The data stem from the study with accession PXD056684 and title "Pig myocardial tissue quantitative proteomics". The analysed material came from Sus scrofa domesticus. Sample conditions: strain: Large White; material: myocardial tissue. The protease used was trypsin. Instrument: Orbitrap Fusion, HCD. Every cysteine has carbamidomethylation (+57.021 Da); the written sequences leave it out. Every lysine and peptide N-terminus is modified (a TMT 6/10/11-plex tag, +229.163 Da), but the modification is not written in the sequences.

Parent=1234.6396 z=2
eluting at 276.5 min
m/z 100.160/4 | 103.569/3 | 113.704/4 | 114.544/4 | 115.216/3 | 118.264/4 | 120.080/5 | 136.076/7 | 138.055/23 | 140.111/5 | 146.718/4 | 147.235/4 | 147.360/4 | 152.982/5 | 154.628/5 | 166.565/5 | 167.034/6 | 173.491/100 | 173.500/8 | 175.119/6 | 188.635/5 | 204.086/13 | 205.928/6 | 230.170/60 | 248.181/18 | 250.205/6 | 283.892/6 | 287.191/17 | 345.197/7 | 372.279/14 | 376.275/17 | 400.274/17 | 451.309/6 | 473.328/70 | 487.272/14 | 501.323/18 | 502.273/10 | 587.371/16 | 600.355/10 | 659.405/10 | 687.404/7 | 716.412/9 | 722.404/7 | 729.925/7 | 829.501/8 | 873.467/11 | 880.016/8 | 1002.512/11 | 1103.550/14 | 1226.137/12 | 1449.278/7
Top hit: GITWGEETLMEYLENPK [secure]
Monoisotopic mass: 2467.2711 Da | Precursor error: -2.6 ppm | Intensity explained: 49% | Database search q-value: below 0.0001
Fragment matches:
m/z 100.160/4 [none] | 103.569/3 [none] | 113.704/4 [none] | 114.544/4 [none] | 115.216/3 [none] | 118.264/4 [none] | 120.080/5 [none] | 136.076/7 [immonium Y] | 138.055/23 [none] | 140.111/5 [none] | 146.718/4 [none] | 147.235/4 [none] | 147.360/4 [none] | 152.982/5 [none] | 154.628/5 [none] | 166.565/5 [none] | 167.034/6 [none] | 173.491/100 [none] | 173.500/8 [none] | 175.119/6 [none] | 188.635/5 [none] | 204.086/13 [none] | 205.928/6 [none] | 230.170/60 [tag ion] | 248.181/18 [none] | 250.205/6 [none] | 283.892/6 [none] | 287.191/17 [b1] | 345.197/7 [none] | 372.279/14 [a2] | 376.275/17 [y1] | 400.274/17 [b2] | 451.309/6 [none] | 473.328/70 [y2] | 487.272/14 [none] | 501.323/18 [b3] | 502.273/10 [none] | 587.371/16 [y3] | 600.355/10 [none] | 659.405/10 [a4] | 687.404/7 [b4] | 716.412/9 [y4] | 722.404/7 [none] | 729.925/7 [none] | 829.501/8 [y5] | 873.467/11 [b6] | 880.016/8 [none] | 1002.512/11 [b7] | 1103.550/14 [b8] | 1226.137/12 [p-NH3++] | 1449.278/7 [none]